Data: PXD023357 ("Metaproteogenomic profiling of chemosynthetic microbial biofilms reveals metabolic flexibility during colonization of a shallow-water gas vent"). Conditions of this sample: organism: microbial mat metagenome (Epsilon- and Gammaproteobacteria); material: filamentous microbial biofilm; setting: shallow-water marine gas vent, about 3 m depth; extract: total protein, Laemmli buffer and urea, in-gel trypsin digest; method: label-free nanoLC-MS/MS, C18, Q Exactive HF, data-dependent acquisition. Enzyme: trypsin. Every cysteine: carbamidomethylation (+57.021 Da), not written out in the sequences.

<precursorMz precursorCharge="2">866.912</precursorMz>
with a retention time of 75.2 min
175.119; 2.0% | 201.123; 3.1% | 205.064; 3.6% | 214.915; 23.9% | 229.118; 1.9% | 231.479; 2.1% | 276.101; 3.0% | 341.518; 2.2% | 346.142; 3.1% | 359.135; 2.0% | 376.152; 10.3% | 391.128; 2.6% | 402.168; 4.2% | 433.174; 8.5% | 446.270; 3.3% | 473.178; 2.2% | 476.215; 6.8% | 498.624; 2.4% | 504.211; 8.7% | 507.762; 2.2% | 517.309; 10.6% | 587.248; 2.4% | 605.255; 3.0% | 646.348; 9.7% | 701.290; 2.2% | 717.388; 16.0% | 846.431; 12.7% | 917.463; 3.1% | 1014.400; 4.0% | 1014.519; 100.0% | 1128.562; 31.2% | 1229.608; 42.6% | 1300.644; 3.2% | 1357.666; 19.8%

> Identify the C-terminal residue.
R, that is, arginine.

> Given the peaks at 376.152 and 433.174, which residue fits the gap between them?
The gap amounts to 57.022; the matching residue is glycine (G) at residue mass 57.021.

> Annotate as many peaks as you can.
y1 +R (175.119) | y4 +GTI (446.270) | y5 +A (517.309) | y6 +E (646.348) | y7 +A (717.388) | y8 +E (846.431) | y9 +A (917.463) | y10 +P (1014.519) | y10^2 (507.762) | y11 +N (1128.562) | y12 +T (1229.608) | y13 +A (1300.644) | y14 +G (1357.666) | b2 +DL (229.118) | b3 +M(+15.99) (376.152) | b4 +G (433.174) | b5 +A (504.211) | b6 +T (605.255) | b6-H2O (587.248) | b7-H2O (701.290) | a2 (201.123) | a5 (476.215) | internal M(+15.99)G (205.064) | internal M(+15.99)GA (276.101)

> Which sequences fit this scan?
DLM(+15.99)GATNPAEAEAGTIR
Confidence: 0.99

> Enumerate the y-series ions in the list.
y1, y4, y5, y6, y7, y8, y9, y10, y11, y12, y13 and y14.

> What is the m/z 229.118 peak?
Ion: b2. m/z: 229.118. Corresponds to the first 2 residues (DL), charge 1+.